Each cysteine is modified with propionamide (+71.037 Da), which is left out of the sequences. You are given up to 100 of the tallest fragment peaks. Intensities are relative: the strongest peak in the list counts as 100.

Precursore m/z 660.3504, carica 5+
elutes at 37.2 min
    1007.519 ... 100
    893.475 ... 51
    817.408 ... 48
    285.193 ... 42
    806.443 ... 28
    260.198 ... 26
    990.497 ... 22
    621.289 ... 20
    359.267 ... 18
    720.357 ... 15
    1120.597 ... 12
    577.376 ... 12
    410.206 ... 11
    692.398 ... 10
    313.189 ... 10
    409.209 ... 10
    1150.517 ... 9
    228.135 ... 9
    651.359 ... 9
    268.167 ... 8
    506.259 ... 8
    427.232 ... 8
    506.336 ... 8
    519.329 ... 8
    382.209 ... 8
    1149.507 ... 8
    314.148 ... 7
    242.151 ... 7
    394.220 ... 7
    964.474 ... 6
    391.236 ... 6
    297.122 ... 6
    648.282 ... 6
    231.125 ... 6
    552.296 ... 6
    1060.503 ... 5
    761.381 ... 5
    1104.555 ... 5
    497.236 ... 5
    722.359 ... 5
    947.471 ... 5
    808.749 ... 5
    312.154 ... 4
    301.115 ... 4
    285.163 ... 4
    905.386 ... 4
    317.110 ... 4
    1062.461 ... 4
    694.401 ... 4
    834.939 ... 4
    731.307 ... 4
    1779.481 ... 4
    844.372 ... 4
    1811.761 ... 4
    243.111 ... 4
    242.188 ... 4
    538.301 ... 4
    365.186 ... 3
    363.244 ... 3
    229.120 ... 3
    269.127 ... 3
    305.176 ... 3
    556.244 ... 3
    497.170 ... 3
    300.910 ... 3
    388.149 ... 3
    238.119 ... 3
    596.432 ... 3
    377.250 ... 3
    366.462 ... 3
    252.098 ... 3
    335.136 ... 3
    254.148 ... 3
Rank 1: GKHASAVASKEDSWTLFKPPPVFPVDNSSAK (90%)
Mods: none
Formula: C150H229N39O45
Precursor mass error: +9.9 ppm
Intensity explained: 26%
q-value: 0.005
From protein: FMR1-interacting protein NUFIP2 (NUFIP2, Q7Z417)
Residues: 321-351
Residues whose order the peaks leave open: G1-A4, S5-A6, A8-V22, N27-K31
Peak labels: 242.151 [internal-AVA]; 305.176 [b3-H2O+]; 312.154 [internal-PVD]; 317.110 [internal-DNS]; 391.236 [internal-PPPV]; 394.220 [b4+]; 409.209 [y8++]; 506.259 [y5+]; 538.301 [internal-PPPVF]; 552.296 [b6+]; 621.289 [y6+]; 651.359 [b7+]; 720.357 [y7+]; 806.443 [y15-H2O++]; 817.408 [y8+]; 964.474 [y9+]

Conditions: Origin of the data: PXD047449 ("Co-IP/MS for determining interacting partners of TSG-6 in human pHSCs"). The sample was sourced from Homo sapiens. Sample details: material: primary hepatic stellate cells; treatment: recombinant His-tagged TSG-6; time: 2 h; extract: anti-His tag co-immunoprecipitation. The proteins had been digested by trypsin. Data were collected with HCD fragmentation on Orbitrap Fusion.